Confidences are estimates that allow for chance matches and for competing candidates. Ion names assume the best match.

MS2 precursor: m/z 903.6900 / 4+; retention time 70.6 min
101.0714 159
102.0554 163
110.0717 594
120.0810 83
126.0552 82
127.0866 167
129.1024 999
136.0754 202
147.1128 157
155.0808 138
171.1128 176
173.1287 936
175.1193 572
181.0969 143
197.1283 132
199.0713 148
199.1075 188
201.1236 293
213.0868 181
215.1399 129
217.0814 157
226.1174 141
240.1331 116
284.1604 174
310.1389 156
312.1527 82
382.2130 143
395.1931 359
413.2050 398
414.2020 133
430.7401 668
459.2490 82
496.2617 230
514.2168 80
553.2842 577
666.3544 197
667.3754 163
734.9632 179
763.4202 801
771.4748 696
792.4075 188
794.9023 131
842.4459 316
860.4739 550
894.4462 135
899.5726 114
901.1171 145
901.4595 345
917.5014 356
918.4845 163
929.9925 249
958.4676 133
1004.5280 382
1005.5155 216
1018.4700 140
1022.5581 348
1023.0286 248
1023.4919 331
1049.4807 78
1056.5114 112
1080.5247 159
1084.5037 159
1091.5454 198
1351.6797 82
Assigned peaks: 175.12 is y1; 496.26 is y4; 553.28 is y5; 763.42 is y7; 382.21 is y7 2+; 860.47 is y8; 430.74 is y8 2+; 917.50 is y9; 459.25 is y9 2+; 1004.53 is y10; 217.08 is b2; 199.07 is b2-H2O; 312.15 is b3-H2O; 413.21 is b4-H2O; 102.06 is a1; 110.07 is imm. H
Candidate peptides:
1) ESLTLPSHSLEHLGPPHGGGGGGGSNSSSGPPLGPSHR with an M+1 precursor (55%)
2) ESLTLPSHSLEHLGPPHGGGGGGGSN[Deamidated]SSSGPPLGPSHR (5%)
3) other (40%)
The 1 Da shift has two readings: isotope or deamidation.
Neutral mass: 3610.731 Da (M+1 peak)

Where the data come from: Material from Homo sapiens was analysed. Experimental condition: material: peripheral blood mononuclear cells; treatment: inflammatory stimulation plus dexamethasone; extract: nuclear proteins; method: Q Exactive LC-MS/MS. Protease for the digest: trypsin. Fragmentation = HCD.